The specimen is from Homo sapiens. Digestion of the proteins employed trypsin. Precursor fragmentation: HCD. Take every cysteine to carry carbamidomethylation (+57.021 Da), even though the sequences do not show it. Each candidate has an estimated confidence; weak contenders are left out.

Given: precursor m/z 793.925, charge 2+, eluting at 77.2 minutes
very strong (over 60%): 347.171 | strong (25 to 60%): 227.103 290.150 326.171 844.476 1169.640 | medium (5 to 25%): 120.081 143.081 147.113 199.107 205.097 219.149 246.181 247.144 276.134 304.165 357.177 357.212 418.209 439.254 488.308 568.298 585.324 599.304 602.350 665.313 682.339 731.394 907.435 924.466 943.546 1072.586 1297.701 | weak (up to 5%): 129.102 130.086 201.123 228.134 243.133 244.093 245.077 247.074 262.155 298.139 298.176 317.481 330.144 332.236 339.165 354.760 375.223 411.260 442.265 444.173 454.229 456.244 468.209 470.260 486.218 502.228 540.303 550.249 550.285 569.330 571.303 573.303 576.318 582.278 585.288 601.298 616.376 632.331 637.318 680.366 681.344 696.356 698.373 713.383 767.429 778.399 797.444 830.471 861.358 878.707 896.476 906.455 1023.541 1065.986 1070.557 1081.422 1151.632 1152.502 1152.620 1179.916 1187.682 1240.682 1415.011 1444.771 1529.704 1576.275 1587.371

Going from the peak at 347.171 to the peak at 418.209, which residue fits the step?
With a residue mass of 71.037, alanine (A) matches the gap of 71.038.

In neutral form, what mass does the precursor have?
(m/z − 1.00728) × 2 = 1585.835 Da.

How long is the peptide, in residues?
14 amino acid residues.

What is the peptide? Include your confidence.
[Carbamyl]-VFGAPEVLENLEVK (confidence 0.99)

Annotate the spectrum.
F immonium at 120.081; y1-18 at 129.102; y1-17 at 130.086; b1 at 143.081; y1 at 147.113; internal-PE-28 at 199.107; internal-FG at 205.097; internal-PE at 227.103; internal-NL at 228.134; internal-LE at 243.133; internal-EN at 244.093; y2 at 246.181; a2 at 262.155; internal-FGA at 276.134; b2 at 290.150; internal-APE at 298.139; internal-PEV at 326.171; internal-LEN-18 at 339.165; b3 at 347.171; internal-LEN at 357.177; y3-18 at 357.212; y3 at 375.223; b4 at 418.209; internal-PEVL at 439.254; internal-VLEN at 456.244; internal-LENL at 470.260; internal-ENLE at 486.218; y4 at 488.308; internal-PEVLE at 568.298; y10-18^2+ at 576.318; y10^2+ at 585.324; y5 at 602.350; internal-PEVLEN at 682.339; y6-18 at 713.383; y6 at 731.394; y7 at 844.476; y8 at 943.546; y9 at 1072.586; y10-18 at 1151.632; y10-17 at 1152.620; y10 at 1169.640; y11 at 1240.682; y12 at 1297.701; y13 at 1444.771